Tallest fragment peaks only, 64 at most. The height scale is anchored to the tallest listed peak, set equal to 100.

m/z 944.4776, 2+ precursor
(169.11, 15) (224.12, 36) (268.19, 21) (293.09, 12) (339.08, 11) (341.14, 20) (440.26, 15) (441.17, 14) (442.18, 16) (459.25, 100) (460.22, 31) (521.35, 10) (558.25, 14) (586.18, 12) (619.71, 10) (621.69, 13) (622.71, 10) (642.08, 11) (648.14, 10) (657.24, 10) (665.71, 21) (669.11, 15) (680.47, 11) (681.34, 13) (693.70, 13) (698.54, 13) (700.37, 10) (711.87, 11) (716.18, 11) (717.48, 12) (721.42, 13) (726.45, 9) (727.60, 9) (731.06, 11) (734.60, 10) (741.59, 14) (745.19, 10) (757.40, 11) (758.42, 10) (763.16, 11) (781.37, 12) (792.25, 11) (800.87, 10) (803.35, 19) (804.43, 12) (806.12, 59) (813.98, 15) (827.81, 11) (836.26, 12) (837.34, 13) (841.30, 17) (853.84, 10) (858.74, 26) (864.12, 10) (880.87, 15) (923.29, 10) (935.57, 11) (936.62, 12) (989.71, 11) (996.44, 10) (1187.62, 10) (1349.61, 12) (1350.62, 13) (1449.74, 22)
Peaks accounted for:
ion	m/z
y4	459.25
y5 +V	558.25
y6 +Y	721.42
y7 +D	836.26
y12	1349.61
b4	341.14
b5 +V	440.26
y4-17	442.18
b6-18	521.35
prec-18^2	935.57
y4 13C	460.22
y12 13C	1350.62
Assignment: ATPAVVNNDGLDYVPTNK
Match probability: 90%
Alternatives: nothing close
Modifications: none; Elemental formula: C82H130N22O29; Calculated mass: 1886.9374 Da; Intensity explained: 27%; Bond coverage: 7 of 17; Measured neutral mass: 1886.941 Da; Stretches of unproven order: A1-A4, N7-L11, P15-K18

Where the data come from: Enzyme used for proteolysis: trypsin. MS/MS on Orbitrap Fusion, fragmentation by HCD. Fragments were measured at unit resolution, so match them within 0.5 m/z.